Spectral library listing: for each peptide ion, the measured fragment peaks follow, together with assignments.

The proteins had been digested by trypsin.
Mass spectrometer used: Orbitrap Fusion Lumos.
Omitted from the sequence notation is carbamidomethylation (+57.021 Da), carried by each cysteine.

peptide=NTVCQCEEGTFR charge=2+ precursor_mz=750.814
#1 101.071 [12] imm(Q)
#2 117.102 [17]
#3 126.054 [11]
#4 129.066 [22]
#5 133.043 [63] imm(C(cam))
#6 143.081 [50]
#7 170.092 [17]
#8 171.076 [65]
#9 172.071 [13]
#10 173.128 [40] TV-CO internal
#11 175.119 [75] y1
#12 178.064 [37]
#13 181.060 [19]
#14 183.112 [13] TV-H2O internal
#15 188.103 [161] a2
#16 198.087 [209] b2-H2O
#17 199.071 [15] b2-NH3
#18 201.123 [11] TV internal
#19 216.097 [256] b2
#20 238.118 [18]
#21 243.080 [13]
#22 253.129 [16]
#23 260.105 [36] VC internal
#24 269.160 [58]
#25 270.140 [59]
#26 272.069 [23]
#27 279.145 [25]
#28 289.096 [81] CQ internal
#29 297.155 [157] b3-H2O
#30 298.141 [22] b3-NH3
#31 315.165 [87] b3
#32 322.187 [44] y2
#33 358.118 [11]
#34 388.165 [12] VCQ internal
#35 401.115 [14] CEE-H2O internal
#36 419.122 [12] CEE internal
#37 423.233 [26] y3
#38 449.125 [27] CQC internal
#39 458.173 [11] b4-NH3
#40 463.231 [13] y4-NH3
#41 475.195 [11] b4
#42 480.256 [224] y4
#43 561.144 [11]
#44 576.216 [14]
#45 578.166 [11] CQCE internal
#46 591.288 [15] y5-H2O
#47 609.298 [154] y5
#48 720.327 [24] y6-H2O
#49 738.341 [145] y6
#50 880.363 [21] y7-H2O
#51 881.350 [15] y7-NH3
#52 898.370 [404] y7
#53 1008.418 [89] y8-H2O
#54 1009.405 [173] y8-NH3
#55 1026.428 [334] y8
#56 1060.412 [20]
#57 1095.448 [29]
#58 1151.426 [36]
#59 1168.441 [92] y9-H2O
#60 1186.458 [999] y9
#61 1194.513 [12]
#62 1196.448 [24]
#63 1268.498 [10] y10-NH3
#64 1285.527 [261] y10
#65 1396.556 [14]
Conf.: 99%

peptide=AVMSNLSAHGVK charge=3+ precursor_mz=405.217
#1 101.071 [39]
#2 104.046 [29]
#3 104.053 [299] imm(M)
#4 109.457 [17]
#5 110.071 [177] imm(H)
#6 113.071 [61]
#7 115.050 [27]
#8 116.988 [21]
#9 120.080 [26]
#10 124.039 [274]
#11 128.579 [22]
#12 128.772 [21]
#13 129.102 [231] y1-H2O
#14 130.086 [165] y1-NH3
#15 134.255 [23]
#16 136.076 [73]
#17 141.066 [58]
#18 141.102 [21]
#19 143.118 [999] a2
#20 146.063 [127]
#21 147.113 [273] y1
#22 155.118 [54]
#23 157.060 [34]
#24 158.092 [38]
#25 171.112 [197] b2
#26 174.086 [34] SN-CO internal
#27 175.119 [76]
#28 185.165 [61]
#29 186.123 [76]
#30 188.038 [52]
#31 191.084 [128] MS-CO internal
#32 200.139 [83]
#33 202.050 [37]
#34 202.082 [201] SN internal
#35 203.122 [53]
#36 205.064 [97]
#37 214.117 [33]
#38 215.007 [27]
#39 217.133 [110]
#40 219.079 [78] MS internal
#41 219.982 [29]
#42 225.223 [25]
#43 245.129 [48]
#44 248.934 [56]
#45 249.159 [77]
#46 255.108 [58]
#47 266.944 [86]
#48 276.145 [31]
#49 294.181 [90]
#50 303.202 [148] y3
#51 315.113 [47] MSN-H2O internal
#52 315.165 [43] SNL internal
#53 319.106 [63]
#54 326.186 [32]
#55 326.946 [69]
#56 333.123 [76] MSN internal
#57 353.155 [72] SAHG internal
#58 354.178 [54]
#59 372.702 [42]
#60 373.206 [65]
#61 391.233 [449]
#62 422.251 [33] y4-H2O
#63 434.211 [35]
#64 440.260 [177] y4
#65 452.224 [65]
#66 453.736 [34]
#67 456.748 [37] y9 2+
#68 476.261 [38]
#69 511.296 [144] y5
#70 570.301 [35]
#71 597.328 [46]
#72 598.329 [467] y6
#73 604.346 [111]
#74 610.296 [42]
#75 667.312 [40]
#76 679.358 [39]
#77 711.411 [191] y7
#78 825.456 [180] y8
#79 831.671 [34]
#80 912.493 [284] y9
#81 923.462 [32]
#82 1095.464 [31]
Conf.: 99%

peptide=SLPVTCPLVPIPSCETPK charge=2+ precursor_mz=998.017
#1 119.081 [22]
#2 129.102 [19] y1-H2O
#3 147.113 [16] y1
#4 169.133 [173] PV-CO internal
#5 173.128 [60] a2
#6 183.148 [82] LP-CO internal
#7 197.128 [152] PV internal
#8 201.123 [46] b2
#9 211.144 [128] LP internal
#10 215.136 [10]
#11 226.154 [15] y2-H2O
#12 234.091 [17] TC-CO internal
#13 244.074 [12] TC-H2O internal
#14 244.165 [63] y2
#15 262.085 [71] TC internal
#16 280.166 [235] b3-H2O
#17 282.215 [14]
#18 290.080 [14] CE internal
#19 297.191 [20]
#20 298.176 [263] b3
#21 310.211 [91] LPV internal
#22 315.202 [37]
#23 327.112 [23]
#24 331.105 [20]
#25 345.213 [35] y3
#26 349.188 [31]
#27 367.197 [27]
#28 371.176 [115] CPL internal
#29 371.228 [24]
#30 379.234 [24] b4-H2O
#31 388.255 [21]
#32 391.129 [20] CET internal
#33 397.246 [22] b4
#34 407.266 [30] PLVP internal
#35 430.212 [47]
#36 440.195 [84]
#37 442.244 [21]
#38 458.206 [159] PVTC internal
#39 462.271 [28]
#40 470.241 [60] CPLV internal
#41 472.223 [30] TCPL internal
#42 474.164 [67] PSCE internal
#43 480.281 [27] b5-H2O
#44 498.293 [17] b5
#45 517.297 [19]
#46 520.350 [34] PLVPI internal
#47 527.241 [15]
#48 545.248 [11]
#49 547.222 [17]
#50 553.281 [24]
#51 555.273 [97]
#52 557.198 [96]
#53 571.290 [46]
#54 575.209 [130] PSCET internal
#55 604.328 [50]
#56 611.336 [11]
#57 622.302 [22]
#58 626.311 [12]
#59 630.330 [12]
#60 634.286 [31] y5
#61 640.337 [31]
#62 650.337 [27]
#63 668.350 [110]
#64 684.302 [23] PIPSCE internal
#65 721.311 [17] y6
#66 727.364 [11]
#67 739.405 [75]
#68 750.401 [11]
#69 757.351 [17]
#70 767.407 [33]
#71 774.344 [26]
#72 781.441 [10]
#73 785.347 [121]
#74 800.364 [74] y7-H2O
#75 814.466 [141]
#76 818.369 [725] y7
#77 824.468 [14]
#78 852.480 [31]
#79 875.490 [12]
#80 885.475 [10]
#81 931.455 [22] y8
#82 949.524 [12] b9-H2O
#83 981.547 [11]
#84 984.471 [20]
#85 1010.496 [57] y9-H2O
#86 1028.505 [999] y9
#87 1094.564 [23]
#88 1122.623 [18]
#89 1127.574 [105] y10
#90 1240.660 [21] y11
#91 1241.647 [14]
#92 1337.709 [400] y12
#93 1456.847 [14]
#94 1497.736 [46] y13
#95 1598.788 [26] y14
Conf.: 99%

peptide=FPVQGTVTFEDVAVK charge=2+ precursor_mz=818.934
#1 101.070 [109] imm(Q)
#2 120.081 [458] imm(F)
#3 129.102 [358] y1-H2O
#4 130.086 [230] y1-NH3
#5 143.118 [147] VA-CO internal
#6 147.113 [542] y1
#7 157.097 [136]
#8 169.118 [50]
#9 169.133 [688] PV-CO internal
#10 171.112 [95] VA internal
#11 197.128 [338] PV internal
#12 200.139 [73] VQ-CO internal
#13 217.133 [745] a2
#14 221.128 [75] TF-CO internal
#15 226.118 [102]
#16 227.064 [52]
#17 228.134 [93] VQ internal
#18 240.135 [59]
#19 245.128 [999] b2
#20 246.180 [430] y2
#21 247.144 [81]
#22 249.123 [93] TF internal
#23 271.139 [521]
#24 286.137 [118] DVA internal
#25 297.156 [80]
#26 317.218 [434] y3
#27 323.171 [66]
#28 325.186 [679] PVQ internal
#29 341.180 [124]
#30 344.196 [360] b3
#31 360.228 [87]
#32 361.222 [140]
#33 363.190 [77]
#34 368.194 [92]
#35 369.177 [85]
#36 382.208 [88] PVQG internal
#37 386.205 [54] VQGT internal
#38 392.144 [185] FED internal
#39 416.285 [439] y4
#40 452.213 [127]
#41 465.247 [170]
#42 470.226 [123]
#43 472.255 [308] b4
#44 475.181 [56]
#45 483.251 [90]
#46 491.214 [50] FEDV internal
#47 493.188 [290] TFED internal
#48 531.312 [219] y5
#49 562.259 [53]
#50 564.312 [93]
#51 574.243 [59]
#52 574.330 [51]
#53 582.326 [75] PVQGTV internal
#54 592.258 [141]
#55 599.284 [113]
#56 607.342 [50]
#57 612.320 [105]
#58 617.297 [87]
#59 630.339 [325]
#60 645.296 [95]
#61 660.355 [190] y6
#62 663.294 [134]
#63 665.366 [80]
#64 711.379 [155] b7-H2O
#65 729.393 [167] b7
#66 743.427 [85]
#67 750.331 [70]
#68 762.369 [56]
#69 807.424 [322] y7
#70 812.431 [151] b8-H2O
#71 813.418 [70] b8-NH3
#72 830.437 [168] b8
#73 831.401 [134]
#74 849.404 [59]
#75 858.454 [90]
#76 860.377 [91]
#77 878.389 [70]
#78 902.429 [90]
#79 908.472 [628] y8
#80 957.529 [61]
#81 959.479 [91]
#82 960.469 [75]
#83 977.492 [182]
#84 1007.539 [298] y9
#85 1030.496 [50]
#86 1074.505 [77]
#87 1106.555 [55] b10
#88 1108.587 [244] y10
#89 1147.594 [88] y11-H2O
#90 1156.620 [54]
#91 1165.608 [926] y11
#92 1204.551 [61] b11-NH3
#93 1221.579 [699] b11
#94 1253.674 [267]
#95 1275.655 [293] y12-H2O
#96 1276.637 [438] y12-NH3
#97 1293.677 [321] y12
#98 1294.658 [165]
#99 1392.729 [403] y13
#100 1489.794 [221] y14
Conf.: 99%

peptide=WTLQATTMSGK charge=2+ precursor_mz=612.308
#1 101.071 [81] imm(Q)
#2 110.071 [27]
#3 120.080 [31]
#4 129.065 [18]
#5 129.102 [95] y1-H2O
#6 130.065 [356]
#7 130.086 [30] y1-NH3
#8 131.118 [43]
#9 132.080 [134]
#10 136.076 [24]
#11 144.080 [39]
#12 147.112 [74] y1
#13 159.091 [955] imm(W)
#14 170.060 [180]
#15 170.096 [112]
#16 175.119 [17]
#17 186.123 [31] y2-H2O
#18 187.087 [73]
#19 187.144 [92] TL-CO internal
#20 188.107 [22]
#21 197.107 [38]
#22 197.128 [37] TL-H2O internal
#23 198.090 [23]
#24 198.127 [28]
#25 199.087 [41]
#26 200.102 [26] QA internal
#27 204.134 [161] y2
#28 215.117 [111]
#29 215.139 [29] TL internal
#30 216.113 [124]
#31 225.101 [18]
#32 225.122 [44]
#33 227.081 [27]
#34 238.119 [21]
#35 242.128 [171]
#36 242.150 [102] LQ internal
#37 243.111 [97]
#38 244.109 [20]
#39 253.097 [234]
#40 260.139 [267] a2
#41 270.123 [387] b2-H2O
#42 271.106 [301]
#43 273.155 [38] y3-H2O
#44 283.141 [31]
#45 288.134 [346] b2
#46 291.166 [399] y3
#47 313.186 [28] LQA internal
#48 328.202 [18]
#49 343.197 [34] TLQ internal
#50 356.195 [124]
#51 366.180 [28]
#52 367.160 [34]
#53 383.207 [170] b3-H2O
#54 384.187 [88]
#55 385.174 [39]
#56 387.169 [29]
#57 396.225 [22]
#58 401.219 [49] b3
#59 414.234 [27] TLQA internal
#60 418.245 [29]
#61 422.206 [284] y4
#62 497.271 [28]
#63 498.205 [31]
#64 505.241 [26] y5-H2O
#65 512.249 [85] b4-NH3
#66 516.212 [19]
#67 523.254 [335] y5
#68 539.271 [17]
#69 572.781 [23]
#70 582.291 [29]
#71 583.290 [29] b5-NH3
#72 585.786 [17]
#73 588.279 [19]
#74 598.323 [23]
#75 603.331 [19]
#76 603.815 [25]
#77 606.292 [43] y6-H2O
#78 624.300 [496] y6
#79 646.325 [21]
#80 677.325 [84] y7-H2O
#81 695.338 [953] y7
#82 733.364 [17]
#83 788.363 [31]
#84 805.388 [196] y8-H2O
#85 806.370 [477] y8-NH3
#86 823.395 [587] y8
#87 839.447 [29]
#88 901.449 [38]
#89 902.471 [17]
#90 918.466 [83] y9-H2O
#91 936.479 [999] y9
#92 993.488 [31]
#93 1019.517 [85] y10-H2O
#94 1037.528 [536] y10
#95 1047.519 [25]
#96 1076.527 [20]
#97 1108.618 [109]
#98 1161.547 [58]
#99 1188.572 [71]
#100 1223.654 [412]
Conf.: 99%

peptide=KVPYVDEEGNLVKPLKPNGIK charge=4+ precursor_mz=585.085
#1 101.071 [52]
#2 102.055 [100] imm(E)
#3 120.081 [26]
#4 129.102 [999] y1-H2O
#5 130.086 [47] y1-NH3
#6 136.075 [147] imm(Y)
#7 147.112 [75] y1
#8 172.071 [44] GN internal
#9 173.128 [25]
#10 175.118 [30]
#11 178.189 [27]
#12 183.149 [119]
#13 196.144 [30]
#14 201.123 [22]
#15 210.160 [50] b2-H2O
#16 211.144 [31] b2-NH3
#17 215.103 [34] VD internal
#18 217.081 [47] DE-CO internal
#19 224.139 [27]
#20 228.134 [27] NL internal
#21 228.171 [142] b2
#22 233.128 [274] PY-CO internal
#23 235.143 [204] YV-CO internal
#24 241.081 [24]
#25 245.076 [63] DE internal
#26 261.123 [311] PY internal
#27 263.138 [77] YV internal
#28 285.155 [75] GNL internal
#29 301.113 [32] EGN internal
#30 317.219 [28] y3
#31 325.224 [27] b3
#32 339.241 [54] KPL internal
#33 340.130 [29]
#34 360.191 [130] VPY internal
#35 382.208 [23] PNGI internal
#36 384.223 [24] GNLV internal
#37 391.198 [49]
#38 460.289 [52] a4
#39 475.218 [187] PYVD internal
#40 480.257 [41]
#41 488.288 [177] b4
#42 510.304 [34]
#43 511.292 [22] y5-NH3
#44 528.312 [415] y5
#45 528.794 [32]
#46 547.358 [37] y10 2+
#47 551.298 [35]
#48 559.361 [28] a5
#49 576.856 [22]
#50 587.357 [43] b5
#51 604.256 [85]
#52 644.369 [32]
#53 656.411 [70] y6
#54 658.268 [45]
#55 682.337 [24]
#56 699.049 [27]
#57 702.384 [110] b6
#58 720.435 [60]
#59 733.301 [33] PYVDEE internal
#60 754.963 [73]
#61 757.340 [32]
#62 769.498 [26] y7
#63 779.385 [572]
#64 800.465 [22]
#65 800.957 [23]
#66 831.422 [70] b7
#67 840.417 [34]
#68 848.534 [60]
#69 849.523 [55] y8-NH3
#70 850.542 [25]
#71 866.546 [967] y8
#72 866.977 [33] y16-H2O 2+
#73 867.968 [55]
#74 889.431 [165]
#75 890.412 [27]
#76 904.371 [77]
#77 907.447 [143]
#78 994.635 [126]
#79 994.643 [254] y9
#80 1017.459 [67]
#81 1041.519 [55]
#82 1053.511 [256]
#83 1056.090 [78]
#84 1071.521 [308]
#85 1093.704 [103] y10
#86 1131.528 [25] b10
#87 1206.795 [98] y11
#88 1320.832 [98] y12
#89 1377.854 [460] y13
#90 1488.874 [107] y14-H2O
#91 1506.893 [261] y14
#92 1618.924 [104] y15-NH3
#93 1635.945 [226] y15
#94 1750.968 [591] y16
#95 1832.018 [73] y17-H2O
#96 1850.034 [509] y17
#97 1996.080 [49] y18-NH3
#98 2013.095 [280] y18
#99 2092.138 [64] y19-H2O
#100 2110.155 [425] y19
Conf.: 99%